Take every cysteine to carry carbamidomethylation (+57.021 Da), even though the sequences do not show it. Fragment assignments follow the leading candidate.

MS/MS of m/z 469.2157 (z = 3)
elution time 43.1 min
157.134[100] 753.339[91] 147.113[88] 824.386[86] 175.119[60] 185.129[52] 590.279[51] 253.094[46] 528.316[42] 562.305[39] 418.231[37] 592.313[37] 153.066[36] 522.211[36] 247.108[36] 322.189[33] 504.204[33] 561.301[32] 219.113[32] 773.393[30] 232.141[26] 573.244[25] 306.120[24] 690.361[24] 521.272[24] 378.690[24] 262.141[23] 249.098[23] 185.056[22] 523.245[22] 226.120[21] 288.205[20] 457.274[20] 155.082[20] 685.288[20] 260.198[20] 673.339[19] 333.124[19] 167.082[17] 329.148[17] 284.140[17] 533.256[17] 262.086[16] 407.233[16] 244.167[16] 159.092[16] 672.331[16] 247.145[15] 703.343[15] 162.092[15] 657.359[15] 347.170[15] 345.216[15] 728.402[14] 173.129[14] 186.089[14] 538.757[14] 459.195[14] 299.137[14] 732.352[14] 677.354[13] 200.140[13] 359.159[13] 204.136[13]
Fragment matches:
- 147.113: y1
- 260.198: y2
- 359.159: b3
- 407.233: y3
- 457.274: y4-CH4SO
- 504.204: b4-H2O
- 521.272: y4
- 522.211: b4
- 528.316: y5-CH4SO
- 592.313: y5
- 657.359: y6-CH4SO
- 685.288: b5
- 703.343: y6-H2O
Candidates, best first: {"DN(deam)KYYEANM(ox)IK": 0.95}
Modifications: deamidation on N2 and oxidation on M9 | Monoisotopic mass: 1404.6231 Da | Error: +1.5 ppm | Backbone bonds with an ion: 8 of 10

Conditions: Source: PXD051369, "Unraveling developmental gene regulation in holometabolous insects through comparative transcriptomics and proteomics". Origin (species): Bombyx mori. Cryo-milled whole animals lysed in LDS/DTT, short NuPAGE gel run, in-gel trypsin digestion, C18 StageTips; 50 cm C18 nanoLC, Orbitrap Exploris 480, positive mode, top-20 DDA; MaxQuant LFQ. Sample conditions: material: whole animal; time: egg, freshly laid (white); stage: egg. The protein sample was treated with trypsin for digestion. Tandem mass spectra were obtained on Orbitrap Exploris 480 by means of HCD fragmentation.